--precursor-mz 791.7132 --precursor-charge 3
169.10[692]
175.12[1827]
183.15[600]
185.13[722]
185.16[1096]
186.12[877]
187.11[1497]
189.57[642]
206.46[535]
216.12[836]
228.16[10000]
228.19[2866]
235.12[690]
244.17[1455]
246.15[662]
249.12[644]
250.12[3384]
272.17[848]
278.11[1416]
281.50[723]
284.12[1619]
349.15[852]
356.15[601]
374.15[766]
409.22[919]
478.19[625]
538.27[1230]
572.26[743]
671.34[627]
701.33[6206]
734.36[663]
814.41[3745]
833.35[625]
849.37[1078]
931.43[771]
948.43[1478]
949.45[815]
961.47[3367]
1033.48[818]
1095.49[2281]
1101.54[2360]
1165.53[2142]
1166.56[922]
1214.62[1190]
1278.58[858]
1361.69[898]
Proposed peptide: NYAEAK[Carbamidomethyl]DVFLGM[Oxidation]FLYEYAR
Probability: 65%
Also possible: NYAEAKD[Carbamidomethyl]VFLGM[Oxidation]FLYEYAR [5%]
Assigned peaks for the first candidate: y5 701.33, y6 814.41, a2 250.12, y7 961.47, y9-CH4SO 1101.54, b9 1095.49, y9 1165.53, y1 175.12, b8 948.43, b2 278.11, y4 538.27, y10-CH4SO 1214.62, b7 849.37, y3 409.22, y11-CH4SO 1361.69, b3 349.15, b8-NH3 931.43, y2 246.15, b4 478.19

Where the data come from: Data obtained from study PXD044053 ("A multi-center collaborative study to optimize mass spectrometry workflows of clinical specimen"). The sample material stems from Homo sapiens. The proteins were cleaved with trypsin. Method used for fragmentation: HCD.